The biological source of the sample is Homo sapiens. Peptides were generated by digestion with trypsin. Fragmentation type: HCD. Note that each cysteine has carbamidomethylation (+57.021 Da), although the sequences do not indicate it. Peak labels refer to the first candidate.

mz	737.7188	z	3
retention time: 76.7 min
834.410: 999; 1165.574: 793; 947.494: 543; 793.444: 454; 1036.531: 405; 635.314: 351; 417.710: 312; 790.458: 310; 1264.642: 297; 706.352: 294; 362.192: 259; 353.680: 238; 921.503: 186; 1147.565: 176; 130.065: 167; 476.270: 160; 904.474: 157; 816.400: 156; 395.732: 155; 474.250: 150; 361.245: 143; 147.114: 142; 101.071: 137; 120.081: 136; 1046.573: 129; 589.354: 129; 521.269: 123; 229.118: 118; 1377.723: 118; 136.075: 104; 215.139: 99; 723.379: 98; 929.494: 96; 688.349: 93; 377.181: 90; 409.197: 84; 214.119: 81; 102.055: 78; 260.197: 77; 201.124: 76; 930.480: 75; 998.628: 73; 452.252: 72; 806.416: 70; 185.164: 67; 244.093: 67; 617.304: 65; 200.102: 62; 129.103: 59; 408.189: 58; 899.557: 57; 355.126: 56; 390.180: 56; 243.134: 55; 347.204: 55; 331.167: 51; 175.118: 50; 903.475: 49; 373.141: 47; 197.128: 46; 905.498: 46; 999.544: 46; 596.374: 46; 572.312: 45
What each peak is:
* 147.114 = y1 +K
* 260.197 = y2 +L
* 361.245 = y3 +T
* 476.270 = y4 +D
* 589.354 = y5 +L
* 793.444 = y7 +GF
* 921.503 = y8 +Q
* 1036.531 = y9 +D
* 1165.574 = y10 +E
* 1264.642 = y11 +V
* 1377.723 = y12 +L
* 408.189 = b3 +(+42.01)-LHD
* 521.269 = b4 +I
* 635.314 = b5 +N
* 706.352 = b6 +A
* 353.680 = b6²⁺
* 834.410 = b7 +Q
* 417.710 = b7²⁺
* 947.494 = b8 +L
* 474.250 = b8²⁺
* 129.103 = y1-H2O
* 904.474 = y8-NH3
* 452.252 = y8-H2O²⁺
* 1147.565 = y10-H2O
* 390.180 = b3-H2O
* 617.304 = b5-H2O
* 816.400 = b7-H2O
* 409.197 = b7-NH3²⁺
* 806.416 = a7
* 197.128 = int. TL-H2O
* 200.102 = int. AQ
* 201.124 = int. DI-CO
* 215.139 = int. TL
* 229.118 = int. DI
* 244.093 = int. DQ
* 101.071 = immonium Q
* 102.055 = immonium E
* 120.081 = immonium F
Likeliest peptide: (+42.01)-LHDINAQLVEDQGFLDTLK (fairly confident)
PTMs: acetylation on the N-terminus; Precursor error: +5.7 ppm; Explained intensity: 76%; Protein: AP-1 complex subunit beta-1 (AP1B1, Q10567); Stretches of unproven order: L1-D3, G13-F14